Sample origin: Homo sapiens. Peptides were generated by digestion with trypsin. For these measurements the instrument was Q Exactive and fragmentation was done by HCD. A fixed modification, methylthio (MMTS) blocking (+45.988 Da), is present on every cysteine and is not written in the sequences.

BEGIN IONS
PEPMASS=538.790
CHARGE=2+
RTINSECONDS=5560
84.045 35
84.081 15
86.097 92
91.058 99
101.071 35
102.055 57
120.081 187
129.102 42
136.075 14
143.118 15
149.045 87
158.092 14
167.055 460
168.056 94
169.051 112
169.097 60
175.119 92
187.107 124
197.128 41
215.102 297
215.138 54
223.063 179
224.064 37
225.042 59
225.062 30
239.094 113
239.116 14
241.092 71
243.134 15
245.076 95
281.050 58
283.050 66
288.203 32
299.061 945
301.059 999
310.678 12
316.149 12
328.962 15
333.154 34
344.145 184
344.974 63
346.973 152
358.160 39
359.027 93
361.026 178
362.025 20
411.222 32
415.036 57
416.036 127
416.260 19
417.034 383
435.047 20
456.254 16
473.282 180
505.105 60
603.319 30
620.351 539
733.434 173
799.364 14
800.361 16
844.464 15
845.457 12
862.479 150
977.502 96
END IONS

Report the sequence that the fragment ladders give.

A neutral mass of 1075.565 Da follows from the precursor at m/z 538.790 with charge 2+.

Here is the y series, read from the C-terminus and starting from water plus a proton (19.018):
y1 175.119: +156.101 = R
y2 288.203: +113.084 = L/I
y3 416.260: +128.057 = Q
y4 473.282: +57.022 = G
y5 620.351: +147.069 = F
y6 733.434: +113.083 = L/I
y7 862.479: +129.045 = E
y8 977.502: +115.023 = D
What remains between the final y ion and the whole peptide (MH+)? 99.07 = V

b ladder, starting at 1.007 for a proton, read from the N-terminus:
b2 215.102: +214.095 = a gap that could be D + V
b3 344.145: +129.043 = E

The matched peptide is VDEIFGQLR, calculated mass 1075.566 Da. The mass differences alone cannot distinguish L from I.

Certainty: near certain
Assignments: 84.045 (immonium E-18), 86.097 (immonium L/I), 101.071 (immonium Q), 102.055 (immonium E), 120.081 (immonium F), 158.092 (y1-17), 175.119 (y1), 187.107 (a2), 215.102 (b2), 288.203 (y2), 310.678 (y5^2), 316.149 (a3), 333.154 (int(FGQ)), 344.145 (b3), 358.160 (int(DEI)), 416.260 (y3), 456.254 (y4-17), 473.282 (y4), 603.319 (y5-17), 620.351 (y5), 733.434 (y6), 844.464 (y7-18), 845.457 (y7-17), 862.479 (y7), 977.502 (y8)